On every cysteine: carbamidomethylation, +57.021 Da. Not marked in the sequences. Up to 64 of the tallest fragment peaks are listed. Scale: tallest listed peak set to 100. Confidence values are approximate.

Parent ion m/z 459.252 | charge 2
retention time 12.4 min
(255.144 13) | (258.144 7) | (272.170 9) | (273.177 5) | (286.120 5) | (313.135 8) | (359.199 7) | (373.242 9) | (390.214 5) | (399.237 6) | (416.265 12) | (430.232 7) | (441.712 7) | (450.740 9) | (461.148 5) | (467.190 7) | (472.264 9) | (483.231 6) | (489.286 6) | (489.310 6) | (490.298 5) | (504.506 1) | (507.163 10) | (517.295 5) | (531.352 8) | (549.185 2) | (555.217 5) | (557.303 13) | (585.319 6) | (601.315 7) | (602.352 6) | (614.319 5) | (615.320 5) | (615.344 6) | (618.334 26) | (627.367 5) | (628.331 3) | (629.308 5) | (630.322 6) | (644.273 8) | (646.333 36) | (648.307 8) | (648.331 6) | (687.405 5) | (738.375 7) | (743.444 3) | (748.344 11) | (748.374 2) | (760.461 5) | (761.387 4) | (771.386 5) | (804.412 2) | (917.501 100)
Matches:
#1 RFGGVEPR - firm, 99%
Mods: none
Calculated mass: 916.4879 Da
Bonds covered: 5 of 7
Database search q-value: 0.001
From protein: Isoprenyl transferase (uppS, Q57CY1)
Taxon: Brucella abortus
Identified fragments:
(255.144 13) y2-NH3 | (258.144 7) n/a | (272.170 9) y2 | (273.177 5) n/a | (286.120 5) n/a | (313.135 8) n/a | (359.199 7) n/a | (373.242 9) n/a | (390.214 5) n/a | (399.237 6) n/a | (416.265 12) n/a | (430.232 7) n/a | (441.712 7) n/a | (450.740 9) parent-NH3^2 | (461.148 5) n/a | (467.190 7) n/a | (472.264 9) n/a | (483.231 6) n/a | (489.286 6) n/a | (489.310 6) n/a | (490.298 5) n/a | (504.506 1) n/a | (507.163 10) n/a | (517.295 5) b5 | (531.352 8) n/a | (549.185 2) n/a | (555.217 5) n/a | (557.303 13) y5 | (585.319 6) n/a | (601.315 7) n/a | (602.352 6) n/a | (614.319 5) y6 | (615.320 5) n/a | (615.344 6) n/a | (618.334 26) a6 | (627.367 5) n/a | (628.331 3) b6-H2O | (629.308 5) b6-NH3 | (630.322 6) n/a | (644.273 8) n/a | (646.333 36) b6 | (648.307 8) n/a | (648.331 6) n/a | (687.405 5) n/a | (738.375 7) n/a | (743.444 3) n/a | (748.344 11) n/a | (748.374 2) n/a | (760.461 5) n/a | (761.387 4) y7 | (771.386 5) n/a | (804.412 2) n/a | (917.501 100) n/a

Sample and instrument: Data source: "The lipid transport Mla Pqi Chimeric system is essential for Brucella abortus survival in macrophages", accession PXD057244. The sample is from Brucella abortus. Recorded for this sample: material: cell lysate; extract: Strep-tag affinity pull-down of MpcA (MagStrep XT beads). Digest: trypsin. Analysis was carried out on timsTOF Pro.